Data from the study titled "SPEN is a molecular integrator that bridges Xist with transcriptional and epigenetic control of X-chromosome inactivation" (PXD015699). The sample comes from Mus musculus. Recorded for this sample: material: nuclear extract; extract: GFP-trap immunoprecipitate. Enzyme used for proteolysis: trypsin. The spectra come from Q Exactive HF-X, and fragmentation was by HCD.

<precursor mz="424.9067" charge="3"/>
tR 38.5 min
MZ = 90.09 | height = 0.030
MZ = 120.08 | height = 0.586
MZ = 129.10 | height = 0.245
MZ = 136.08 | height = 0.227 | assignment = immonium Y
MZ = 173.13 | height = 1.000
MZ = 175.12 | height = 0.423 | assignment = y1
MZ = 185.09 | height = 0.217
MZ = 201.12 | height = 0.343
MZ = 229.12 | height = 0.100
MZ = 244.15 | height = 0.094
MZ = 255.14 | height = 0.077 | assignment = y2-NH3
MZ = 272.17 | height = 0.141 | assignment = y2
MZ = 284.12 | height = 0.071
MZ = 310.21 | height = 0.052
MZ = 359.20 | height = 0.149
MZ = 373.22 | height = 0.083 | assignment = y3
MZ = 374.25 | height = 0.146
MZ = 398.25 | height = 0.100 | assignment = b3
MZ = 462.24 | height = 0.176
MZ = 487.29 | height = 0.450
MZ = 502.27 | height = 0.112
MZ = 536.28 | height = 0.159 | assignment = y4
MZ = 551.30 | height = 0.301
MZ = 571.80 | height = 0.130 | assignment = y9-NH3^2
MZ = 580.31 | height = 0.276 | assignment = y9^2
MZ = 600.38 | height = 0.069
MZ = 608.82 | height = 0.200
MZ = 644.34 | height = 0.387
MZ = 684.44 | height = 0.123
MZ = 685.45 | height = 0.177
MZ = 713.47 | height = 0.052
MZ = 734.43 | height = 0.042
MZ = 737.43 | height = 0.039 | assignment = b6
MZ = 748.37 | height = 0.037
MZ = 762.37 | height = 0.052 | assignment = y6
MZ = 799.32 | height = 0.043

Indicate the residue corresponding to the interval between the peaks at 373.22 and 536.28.
The spacing of 163.06 matches tyrosine (Y), whose residue mass is 163.06.

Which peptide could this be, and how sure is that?
LQRLPEYTPR
Estimated confidence: 0.99

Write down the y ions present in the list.
y1, y2, y3, y4, y6 and y9.

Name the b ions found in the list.
b3 and b6.